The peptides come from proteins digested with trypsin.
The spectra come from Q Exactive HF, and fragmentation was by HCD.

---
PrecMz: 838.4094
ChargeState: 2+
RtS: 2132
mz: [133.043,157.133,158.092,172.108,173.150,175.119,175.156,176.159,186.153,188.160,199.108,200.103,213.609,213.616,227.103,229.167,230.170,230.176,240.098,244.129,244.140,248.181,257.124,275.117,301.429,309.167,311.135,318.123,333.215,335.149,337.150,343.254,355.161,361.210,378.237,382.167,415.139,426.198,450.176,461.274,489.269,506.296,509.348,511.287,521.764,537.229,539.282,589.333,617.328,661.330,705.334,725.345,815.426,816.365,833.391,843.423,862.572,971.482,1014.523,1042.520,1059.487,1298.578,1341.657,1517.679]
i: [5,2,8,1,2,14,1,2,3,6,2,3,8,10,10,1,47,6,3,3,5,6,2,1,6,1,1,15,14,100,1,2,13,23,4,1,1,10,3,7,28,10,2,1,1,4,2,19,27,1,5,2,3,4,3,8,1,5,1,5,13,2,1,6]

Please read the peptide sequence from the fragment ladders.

Taking the precursor at m/z 838.4094 with its charge of 2+, we get a neutral mass of 1674.804 Da.

y ladder as read from the C-terminus, with water plus a proton (19.018) as the base:
y1 175.119: +156.101 = R
y2 335.149: +160.030 = C(+57.02)
y3 450.176: +115.027 = D
y? 705.334: +255.158 = possibly R + V (order not shown)
y? 833.391: +128.057 = Q
y? 1059.487: +226.096 = possibly E + P (order not shown)
Interval from the last y ion to the full peptide (MH+): 616.32 = an open gap

b series read N-terminus first; origin at a proton (1.007):
b1 361.210: +360.203 = M with the terminal +229.16
b2 489.269: +128.059 = Q
b3 617.328: +128.059 = Q
b5 843.423: +226.095 = possibly E + P (order not shown)
b6 971.482: +128.059 = Q
b7 1042.520: +71.038 = A
b? 1341.657: +299.137 = an open gap
Whole peptide (MH+, less water) minus the last b ion: 316.14 = possibly C(+57.02) + R (order not shown)

Between the cleavages of b 1042.520 and y 450.176, by the precursor mass: 184.12 = possibly A + L/I (order not shown)

From these steps alone: (+229.16)-MQQ[226.095]QA[184.12]DC(+57.02)R.

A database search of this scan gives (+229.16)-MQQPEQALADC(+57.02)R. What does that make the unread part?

- PE: calculated 226.095, observed 226.095
- LA: calculated 184.121, observed 184.12
Total: 1674.802 Da calculated, 1674.804 Da from the precursor.

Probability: 99%
Peak identities: 175.119 -> y1; 335.149 -> y2; 450.176 -> y3; 705.334 -> y6; 833.391 -> y7; 1059.487 -> y9; 361.210 -> b1; 489.269 -> b2; 617.328 -> b3; 843.423 -> b5; 971.482 -> b6; 1042.520 -> b7; 1341.657 -> b10; 158.092 -> y1-NH3; 318.123 -> y2-NH3; 816.365 -> y7-NH3; 1298.578 -> y11-NH3; 333.215 -> a1; 461.274 -> a2; 589.333 -> a3; 815.426 -> a5; 1014.523 -> a7; 172.108 -> QA-CO internal; 199.108 -> PE-CO internal; 200.103 -> QA internal; 227.103 -> PE internal; 257.124 -> QQ internal; 337.150 -> QPE-H2O internal; 355.161 -> QPE internal; 426.198 -> PEQA internal; 539.282 -> PEQAL internal; 133.043 -> Imm-C(cam); 230.170 -> intact tag